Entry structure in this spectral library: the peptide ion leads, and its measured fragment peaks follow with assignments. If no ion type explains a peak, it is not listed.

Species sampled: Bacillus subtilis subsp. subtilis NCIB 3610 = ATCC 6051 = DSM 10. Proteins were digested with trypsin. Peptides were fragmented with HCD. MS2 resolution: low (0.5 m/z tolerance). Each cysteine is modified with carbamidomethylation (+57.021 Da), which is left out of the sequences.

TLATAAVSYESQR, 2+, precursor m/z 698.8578
```text
> 215.2|1.000 (b2)
> 258.2|0.174 (a3)
> 268.1|0.322 (b3-H2O)
> 286.1|0.370 (b3)
> 369.1|0.285 (b4-H2O)
> 390.2|0.341 (y3)
> 440.1|0.202 (b5-H2O)
> 511.2|0.233 (b6-H2O)
> 529.3|0.522 (b6)
> 682.1|0.434 (y5)
> 683.3|0.168 (y5 isotope)
> 769.2|0.711 (y6)
> 868.4|0.328 (y7)
> 939.3|0.287 (y8)
> 1111.6|0.184 (y10)
> 1182.6|0.178 (y11)
```
Reliability: firm

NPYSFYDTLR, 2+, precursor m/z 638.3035
```text
> 212.2|0.118 (b2)
> 271.2|0.182 (y2-NH3)
> 357.1|0.143 (b3-H2O)
> 358.1|0.287 (b3-NH3)
> 375.1|0.184 (b3)
> 389.2|0.339 (y3)
> 445.1|0.104 (b4-NH3)
> 504.3|0.270 (y4)
> 572.3|0.081 (y9-H2O^2)
> 581.4|0.178 (y9^2)
> 629.5|0.192 (prec-H2O^2)
> 667.1|0.455 (y5)
> 668.1|0.115 (y5 isotope)
> 814.3|0.356 (y6)
> 815.4|0.123 (y6 isotope)
> 901.4|1.000 (y7)
> 902.5|0.234 (y7 isotope)
> 1064.5|0.342 (y8)
> 1065.5|0.161 (y8 isotope)
```
Reliability: firm